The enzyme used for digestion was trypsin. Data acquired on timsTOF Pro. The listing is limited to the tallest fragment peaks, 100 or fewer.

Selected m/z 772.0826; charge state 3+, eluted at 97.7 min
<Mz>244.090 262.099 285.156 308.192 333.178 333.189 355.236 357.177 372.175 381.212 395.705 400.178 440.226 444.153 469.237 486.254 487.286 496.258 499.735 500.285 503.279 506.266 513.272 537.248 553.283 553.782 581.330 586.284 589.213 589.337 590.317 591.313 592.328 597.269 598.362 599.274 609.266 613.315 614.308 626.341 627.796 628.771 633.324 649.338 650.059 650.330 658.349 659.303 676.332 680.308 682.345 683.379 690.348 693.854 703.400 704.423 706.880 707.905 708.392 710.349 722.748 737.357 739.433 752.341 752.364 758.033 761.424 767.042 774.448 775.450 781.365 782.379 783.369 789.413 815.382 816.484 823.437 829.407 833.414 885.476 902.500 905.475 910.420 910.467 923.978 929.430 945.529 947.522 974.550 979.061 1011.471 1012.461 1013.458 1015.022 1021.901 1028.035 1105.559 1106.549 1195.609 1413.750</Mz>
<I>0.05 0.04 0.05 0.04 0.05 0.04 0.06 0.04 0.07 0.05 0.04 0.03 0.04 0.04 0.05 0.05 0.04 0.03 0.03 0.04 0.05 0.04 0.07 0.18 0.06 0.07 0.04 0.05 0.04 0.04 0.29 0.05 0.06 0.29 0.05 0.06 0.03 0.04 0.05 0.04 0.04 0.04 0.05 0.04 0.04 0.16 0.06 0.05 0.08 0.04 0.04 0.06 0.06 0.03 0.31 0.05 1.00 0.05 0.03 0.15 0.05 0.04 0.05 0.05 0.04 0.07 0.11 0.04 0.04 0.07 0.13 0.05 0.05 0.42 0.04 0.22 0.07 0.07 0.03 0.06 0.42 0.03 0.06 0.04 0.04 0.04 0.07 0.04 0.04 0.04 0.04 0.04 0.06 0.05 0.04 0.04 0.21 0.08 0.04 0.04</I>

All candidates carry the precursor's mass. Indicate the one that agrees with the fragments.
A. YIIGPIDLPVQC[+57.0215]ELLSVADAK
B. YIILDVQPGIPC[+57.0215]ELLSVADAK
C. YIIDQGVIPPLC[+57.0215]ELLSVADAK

YIIDQGVIPPLC[+57.0215]ELLSVADAK, candidate C. b and y ion matches: 8 for A, 9 for B and 14 for C.

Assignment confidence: firm
Peak assignments: {"y13^2": 706.880, "b8": 902.500, "b7": 789.413, "y7": 703.400, "int(PPLC[+57.0215]E)": 597.269, "y6": 590.317, "y8": 816.484, "y10": 1105.559, "a7": 761.424, "y10^2+i": 553.782, "y9": 945.529, "y10^2": 553.283, "b8-17": 885.476, "b6": 690.348, "y12^2": 658.349, "b5": 633.324, "y3": 333.178, "y5": 503.279, "int(QGV)": 285.156, "y5-17": 486.254, "y12-18^2": 649.338, "int(IDQ)": 357.177}